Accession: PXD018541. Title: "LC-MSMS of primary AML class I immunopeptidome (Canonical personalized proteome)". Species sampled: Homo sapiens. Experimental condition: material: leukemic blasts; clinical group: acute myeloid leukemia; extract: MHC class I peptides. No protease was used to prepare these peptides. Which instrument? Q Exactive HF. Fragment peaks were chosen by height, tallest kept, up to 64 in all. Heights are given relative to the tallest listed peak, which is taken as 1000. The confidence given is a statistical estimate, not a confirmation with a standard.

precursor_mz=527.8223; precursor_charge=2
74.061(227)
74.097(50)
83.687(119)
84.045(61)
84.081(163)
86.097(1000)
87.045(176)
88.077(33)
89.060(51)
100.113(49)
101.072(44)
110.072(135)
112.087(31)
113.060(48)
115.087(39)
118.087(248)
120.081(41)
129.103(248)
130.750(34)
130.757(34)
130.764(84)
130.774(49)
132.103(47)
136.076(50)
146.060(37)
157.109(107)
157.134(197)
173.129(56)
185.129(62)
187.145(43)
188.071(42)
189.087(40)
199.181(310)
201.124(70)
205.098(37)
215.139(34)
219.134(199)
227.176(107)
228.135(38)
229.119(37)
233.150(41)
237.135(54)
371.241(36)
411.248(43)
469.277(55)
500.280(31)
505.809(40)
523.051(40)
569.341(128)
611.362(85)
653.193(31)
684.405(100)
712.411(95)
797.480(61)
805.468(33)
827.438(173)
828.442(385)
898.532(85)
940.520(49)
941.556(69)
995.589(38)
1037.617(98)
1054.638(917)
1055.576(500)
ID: RTLPTPRTL
ID confidence: 99%
Chemical formula: C46H83N15O13; Calculated mass: 1053.6295 Da; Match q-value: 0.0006; Protein's organism: Homo sapiens; Neutral mass: 1053.630 Da
Annotation:
74.061  T immonium
86.097  L/I immonium
112.087  R-17 immonium
132.103  y1
215.139  y2-18
233.150  y2
371.241  b3
469.277  y4-17
569.341  b5
684.405  y6
805.468  b7-17
898.532  y8
1054.638  precursor